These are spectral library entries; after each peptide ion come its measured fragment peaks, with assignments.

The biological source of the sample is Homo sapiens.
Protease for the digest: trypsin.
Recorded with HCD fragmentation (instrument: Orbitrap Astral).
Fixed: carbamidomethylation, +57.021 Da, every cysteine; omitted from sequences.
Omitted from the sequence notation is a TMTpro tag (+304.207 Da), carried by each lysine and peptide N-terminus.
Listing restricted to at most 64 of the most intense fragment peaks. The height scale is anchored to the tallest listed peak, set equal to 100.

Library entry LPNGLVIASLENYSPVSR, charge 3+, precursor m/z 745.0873
110.072 / 19
120.080 / 11
136.076 / 9 = immonium Y
169.133 / 8
175.119 / 18 = y1
185.164 / 9
201.122 / 12 = int SL
227.104 / 8
245.125 / 11 = y2-NH3
254.149 / 9
258.178 / 13
262.151 / 13 = y2
267.167 / 9
278.114 / 7 = int NY
284.161 / 9 = int SPV
315.199 / 25
323.225 / 10
343.710 / 32
352.716 / 7
377.250 / 14
390.306 / 10 = a1
400.252 / 19
418.297 / 65 = b1
422.236 / 10
441.808 / 10
449.785 / 43
458.271 / 25 = y4
497.321 / 8
545.305 / 41 = y5
546.299 / 8
591.828 / 11
605.805 / 8
621.355 / 8
624.902 / 17
629.399 / 7 = b3
638.415 / 16
666.364 / 8
685.415 / 15
686.415 / 100 = b4
697.035 / 12
708.372 / 14 = y6
752.872 / 8
781.875 / 15
799.498 / 73 = b5
822.406 / 40 = y7
844.974 / 11
845.434 / 8
898.572 / 49 = b6
902.734 / 14
921.041 / 21
926.860 / 8
951.450 / 56 = y8
966.028 / 9
986.514 / 7
1010.306 / 10
1029.045 / 13
1064.549 / 9 = y9
1100.539 / 8
1151.563 / 61 = y10
1194.693 / 8
1222.609 / 22 = y11
1317.686 / 11 = y12-H2O
1335.684 / 14 = y12
1455.267 / 8
Estimated probability: 99%

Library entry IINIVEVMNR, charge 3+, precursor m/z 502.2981
120.080 / 33
157.060 / 13
175.118 / 54 = y1
201.124 / 8 = int VE-CO
205.128 / 14
229.118 / 22 = int VE
230.170 / 18
246.088 / 12 = int MN
247.192 / 9
252.062 / 8
272.136 / 9 = y2-NH3
289.160 / 10 = y2
294.181 / 11
304.228 / 9
305.215 / 11 = whole tag
316.161 / 10
330.224 / 12
375.241 / 9
379.759 / 20
390.303 / 13 = a1
401.606 / 10
411.257 / 9
418.297 / 76 = b1
420.201 / 24 = y3
421.241 / 9
451.321 / 17
508.342 / 31
516.258 / 9
519.270 / 85 = y4
531.381 / 53 = b2
546.143 / 9
564.400 / 9
603.288 / 12
612.666 / 26
615.366 / 18
616.430 / 12
617.896 / 11
637.331 / 20
637.820 / 10
645.426 / 56 = b3
646.404 / 9
648.311 / 100 = y5
656.412 / 23
669.881 / 12
703.709 / 30
724.201 / 9
730.516 / 25 = a4
747.383 / 56 = y6
751.446 / 28
753.944 / 9
758.509 / 97 = b4
759.650 / 15
785.835 / 41
790.502 / 15
793.449 / 16
795.483 / 21
818.087 / 8
838.518 / 18
841.983 / 20
857.574 / 17 = b5
860.451 / 12
1054.938 / 29
1060.547 / 51
1061.896 / 25
Estimated probability: 99%

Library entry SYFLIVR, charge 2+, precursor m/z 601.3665
110.071 / 21
116.071 / 15
120.081 / 29 = immonium F
136.076 / 13 = immonium Y
158.092 / 15 = y1-NH3
175.118 / 100 = y1
211.180 / 11
305.212 / 11 = whole tag
323.223 / 11
332.486 / 9
377.216 / 9
394.233 / 10
424.221 / 10 = int YFL
451.320 / 16
500.353 / 9 = y4
508.314 / 10
522.774 / 9
555.310 / 25 = b2
569.968 / 9
578.876 / 10
586.294 / 10
595.343 / 10
647.423 / 9 = y5
674.407 / 13
683.802 / 9
702.176 / 10
702.375 / 49 = b3
724.600 / 18
749.925 / 15
768.463 / 9
791.948 / 10
815.463 / 59 = b4
840.807 / 17
847.059 / 10
854.114 / 12
872.439 / 14
900.550 / 13 = a5
913.828 / 13
913.884 / 9
922.490 / 9
928.547 / 10 = b5
972.757 / 15
973.005 / 12
977.849 / 15
1002.611 / 10
1023.559 / 22
1028.592 / 10
1033.877 / 13
1039.589 / 23
1040.595 / 59
1044.593 / 35
1045.608 / 44
1046.603 / 74
1052.056 / 10
1071.594 / 9
1077.247 / 11
1085.683 / 23
1106.564 / 14
1154.310 / 16
1157.137 / 12
1233.871 / 10
1240.391 / 15
1241.485 / 9
1442.901 / 21
Estimated probability: 95%